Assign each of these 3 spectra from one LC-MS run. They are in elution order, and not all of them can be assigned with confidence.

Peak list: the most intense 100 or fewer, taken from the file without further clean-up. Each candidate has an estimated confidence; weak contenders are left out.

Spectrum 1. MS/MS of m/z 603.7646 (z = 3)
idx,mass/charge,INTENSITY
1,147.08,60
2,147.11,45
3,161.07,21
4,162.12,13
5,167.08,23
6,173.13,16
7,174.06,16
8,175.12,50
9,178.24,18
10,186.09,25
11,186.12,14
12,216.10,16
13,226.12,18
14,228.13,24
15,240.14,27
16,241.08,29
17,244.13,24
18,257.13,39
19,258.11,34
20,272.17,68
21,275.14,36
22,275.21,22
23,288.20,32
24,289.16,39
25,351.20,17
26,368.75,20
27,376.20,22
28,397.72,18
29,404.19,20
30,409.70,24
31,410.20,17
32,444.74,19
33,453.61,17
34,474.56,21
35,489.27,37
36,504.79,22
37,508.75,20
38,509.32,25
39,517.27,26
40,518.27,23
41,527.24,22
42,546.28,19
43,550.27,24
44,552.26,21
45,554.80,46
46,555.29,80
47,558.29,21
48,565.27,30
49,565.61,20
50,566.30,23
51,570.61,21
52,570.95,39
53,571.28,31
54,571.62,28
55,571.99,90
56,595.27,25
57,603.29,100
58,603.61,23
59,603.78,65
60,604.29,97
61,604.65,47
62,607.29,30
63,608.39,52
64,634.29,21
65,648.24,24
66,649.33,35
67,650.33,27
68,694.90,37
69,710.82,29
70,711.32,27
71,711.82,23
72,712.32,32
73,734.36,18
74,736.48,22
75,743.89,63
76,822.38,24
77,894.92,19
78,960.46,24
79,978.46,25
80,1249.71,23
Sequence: no confident match

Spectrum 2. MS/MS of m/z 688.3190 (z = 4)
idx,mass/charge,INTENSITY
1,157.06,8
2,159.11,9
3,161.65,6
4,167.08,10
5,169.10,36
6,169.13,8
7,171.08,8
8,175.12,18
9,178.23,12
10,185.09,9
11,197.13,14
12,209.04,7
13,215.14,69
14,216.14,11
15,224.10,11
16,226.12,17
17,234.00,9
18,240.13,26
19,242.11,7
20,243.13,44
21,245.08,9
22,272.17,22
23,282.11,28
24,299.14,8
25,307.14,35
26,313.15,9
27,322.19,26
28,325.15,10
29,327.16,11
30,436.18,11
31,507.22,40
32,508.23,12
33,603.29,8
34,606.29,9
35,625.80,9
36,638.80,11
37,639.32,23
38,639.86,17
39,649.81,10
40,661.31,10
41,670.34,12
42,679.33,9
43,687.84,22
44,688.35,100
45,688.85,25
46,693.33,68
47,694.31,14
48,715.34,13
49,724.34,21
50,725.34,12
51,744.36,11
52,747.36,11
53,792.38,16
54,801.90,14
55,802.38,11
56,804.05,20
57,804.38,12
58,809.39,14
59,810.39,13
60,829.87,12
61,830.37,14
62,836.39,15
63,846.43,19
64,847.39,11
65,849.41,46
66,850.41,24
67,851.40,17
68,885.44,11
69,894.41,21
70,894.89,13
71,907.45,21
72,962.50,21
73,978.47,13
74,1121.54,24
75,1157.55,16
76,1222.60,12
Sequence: no peptide assigned

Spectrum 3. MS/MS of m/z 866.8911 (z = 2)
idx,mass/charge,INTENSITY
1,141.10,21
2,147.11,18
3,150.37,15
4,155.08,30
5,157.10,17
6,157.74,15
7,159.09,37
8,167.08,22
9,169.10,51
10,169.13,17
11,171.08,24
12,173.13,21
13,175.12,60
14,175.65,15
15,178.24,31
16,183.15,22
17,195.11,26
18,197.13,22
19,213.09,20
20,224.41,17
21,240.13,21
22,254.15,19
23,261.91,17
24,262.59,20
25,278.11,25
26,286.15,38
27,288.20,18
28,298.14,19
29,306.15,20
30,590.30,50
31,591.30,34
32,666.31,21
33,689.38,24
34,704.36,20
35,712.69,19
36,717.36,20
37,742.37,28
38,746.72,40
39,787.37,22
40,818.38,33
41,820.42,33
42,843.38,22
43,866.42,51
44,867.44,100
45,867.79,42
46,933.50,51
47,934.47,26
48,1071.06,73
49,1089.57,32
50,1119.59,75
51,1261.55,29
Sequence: GTGSS(+79.97)SSGVLMVGPNFR [toss-up]; or GTGS(+79.97)SSSGVLMVGPNFR [long shot]; or GTGSSS(+79.97)SGVLMVGPNFR [long shot]; or GTGSSSS(+79.97)GVLMVGPNFR [long shot]
Fragment ions (first sequence): y1 at 175.12, y5 at 590.30, y5 isotope at 591.30, y6 at 689.38, y7 at 820.42, y8 at 933.50, y10 at 1089.57

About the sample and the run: The sample was prepared from Mus musculus. Experimental condition: strain: C57; material: sensorimotor cortex homogenate; treatment: alpha-synuclein preformed fibrils; time: 3 months post-injection; extract: phosphopeptide enrichment (PolyMAC). The protease used was trypsin. Instrument used: Orbitrap Fusion Lumos. Fragmentation used: HCD.